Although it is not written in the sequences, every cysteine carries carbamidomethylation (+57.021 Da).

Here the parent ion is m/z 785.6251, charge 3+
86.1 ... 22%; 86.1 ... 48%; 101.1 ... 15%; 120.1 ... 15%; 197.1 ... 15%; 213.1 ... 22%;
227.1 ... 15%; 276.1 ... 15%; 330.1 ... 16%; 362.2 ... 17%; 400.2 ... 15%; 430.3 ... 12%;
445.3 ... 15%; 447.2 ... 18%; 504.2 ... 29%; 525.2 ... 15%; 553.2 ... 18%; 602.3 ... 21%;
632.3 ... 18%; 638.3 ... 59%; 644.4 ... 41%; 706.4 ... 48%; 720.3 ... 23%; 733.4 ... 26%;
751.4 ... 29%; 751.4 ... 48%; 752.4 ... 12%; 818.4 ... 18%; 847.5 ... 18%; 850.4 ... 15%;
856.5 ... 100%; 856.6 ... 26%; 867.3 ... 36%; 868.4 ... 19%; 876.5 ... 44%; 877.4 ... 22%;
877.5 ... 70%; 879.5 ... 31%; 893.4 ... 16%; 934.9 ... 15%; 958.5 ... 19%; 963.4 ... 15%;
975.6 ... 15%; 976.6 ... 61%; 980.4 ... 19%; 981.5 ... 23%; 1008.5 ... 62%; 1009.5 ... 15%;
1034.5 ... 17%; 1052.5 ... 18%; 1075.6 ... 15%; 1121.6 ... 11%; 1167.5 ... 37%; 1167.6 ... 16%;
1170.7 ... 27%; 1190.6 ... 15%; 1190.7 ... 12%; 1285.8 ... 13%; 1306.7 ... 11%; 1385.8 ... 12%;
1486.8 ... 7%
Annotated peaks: 120.1: imm(F), 276.1: y2, 400.2: b3-H2O, 447.2: a4, 867.3: b8 or y14²⁺, 963.4: b9-H2O, 981.5: b9
Putative peptide: CCPGFTGSNCDEECMNCTR, toss-up, 60%
Measured neutral mass: 2353.853 Da

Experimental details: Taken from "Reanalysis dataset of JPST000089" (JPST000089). The analysed material came from Homo sapiens. Sample details: strain: TIG-120; material: dermal fibroblast cells. Proteolysis: trypsin. The instrument in this experiment was TripleTOF 5600. Fragment tolerance: 0.5 m/z.